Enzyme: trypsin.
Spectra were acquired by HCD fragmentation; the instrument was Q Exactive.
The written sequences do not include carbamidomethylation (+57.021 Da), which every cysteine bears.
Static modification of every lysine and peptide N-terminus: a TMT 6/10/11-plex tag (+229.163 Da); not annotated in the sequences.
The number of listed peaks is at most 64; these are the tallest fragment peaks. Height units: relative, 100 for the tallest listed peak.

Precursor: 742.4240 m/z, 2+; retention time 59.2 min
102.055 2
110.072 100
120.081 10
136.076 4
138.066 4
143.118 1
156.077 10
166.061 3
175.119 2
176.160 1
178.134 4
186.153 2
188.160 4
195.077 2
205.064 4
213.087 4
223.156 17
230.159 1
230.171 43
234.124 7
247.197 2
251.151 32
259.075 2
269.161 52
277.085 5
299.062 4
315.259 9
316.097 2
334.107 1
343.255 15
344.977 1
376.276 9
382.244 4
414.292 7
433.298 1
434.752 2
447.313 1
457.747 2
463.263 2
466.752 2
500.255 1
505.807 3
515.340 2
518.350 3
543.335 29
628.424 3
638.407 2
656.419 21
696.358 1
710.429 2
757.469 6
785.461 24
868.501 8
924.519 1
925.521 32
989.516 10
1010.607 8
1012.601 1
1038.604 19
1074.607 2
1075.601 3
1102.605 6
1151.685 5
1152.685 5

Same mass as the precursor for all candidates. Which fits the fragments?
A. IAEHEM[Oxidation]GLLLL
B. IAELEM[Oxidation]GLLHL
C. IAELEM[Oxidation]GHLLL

Best fit: B
The b and y ions that match come to 3 for A, 9 for B and 6 for C.

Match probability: 99%
Marked peaks: 269.161: y2, 382.244: y3, 343.255: b1, 414.292: b2, 543.335: b3, 656.419: b4, 785.461: b5, 989.516: b7, 1102.605: b8, 251.151: y2-18, 638.407: b4-18, 868.501: b6-64, 925.521: b7-64, 1038.604: b8-64, 1151.685: b9-64, 315.259: a1, 515.340: a3, 628.424: a4, 757.469: a5, 1074.607: a8, 710.429: prec-64^2, 205.064: int M[Oxidation]G, 259.075: int EM[Oxidation]-18, 277.085: int EM[Oxidation], 316.097: int EM[Oxidation]G-18, 334.107: int EM[Oxidation]G, 102.055: immonium E, 110.072: immonium H, 230.171: cleaved tag, 1152.685: b9-64 iso1